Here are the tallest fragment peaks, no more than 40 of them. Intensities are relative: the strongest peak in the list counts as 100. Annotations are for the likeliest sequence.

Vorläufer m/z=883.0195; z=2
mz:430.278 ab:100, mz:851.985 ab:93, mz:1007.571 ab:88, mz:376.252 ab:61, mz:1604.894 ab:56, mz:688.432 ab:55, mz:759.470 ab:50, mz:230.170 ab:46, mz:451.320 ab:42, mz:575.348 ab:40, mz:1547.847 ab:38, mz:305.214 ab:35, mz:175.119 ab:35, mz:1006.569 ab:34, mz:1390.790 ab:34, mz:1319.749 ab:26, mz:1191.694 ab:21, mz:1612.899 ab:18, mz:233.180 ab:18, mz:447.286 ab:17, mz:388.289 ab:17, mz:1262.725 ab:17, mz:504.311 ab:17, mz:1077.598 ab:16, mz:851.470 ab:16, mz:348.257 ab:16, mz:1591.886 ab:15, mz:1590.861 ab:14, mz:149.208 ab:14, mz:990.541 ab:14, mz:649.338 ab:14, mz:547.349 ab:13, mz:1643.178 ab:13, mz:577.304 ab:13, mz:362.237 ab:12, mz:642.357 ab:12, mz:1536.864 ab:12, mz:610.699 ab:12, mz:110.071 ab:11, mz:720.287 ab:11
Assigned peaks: 175.119: y1, 430.278: y4, 642.357: y6, 1006.569: y10, 1077.598: y11, 376.252: b1, 447.286: b2, 504.311: b3, 575.348: b4, 688.432: b5, 759.470: b6, 348.257: a1, 547.349: a4, 305.214: cleaved tag
Candidate peptides: {"[TMTpro]-AAGALAPGPLPDLAAR": 0.99}
Monoisotopic mass: 1764.0219 Da; Mass error: +1.5 ppm; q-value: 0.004; Protein: UDP-N-acetylhexosamine pyrophosphorylase-like protein 1 (Uap1l1, Q3TW96); Residues: 55-70; Protein's organism: Mus musculus; Cleavage: one end was not made by the enzyme

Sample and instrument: In terms of species, the sample is from Mus musculus. The sample was digested using trypsin. MS/MS acquired on Orbitrap Fusion Lumos.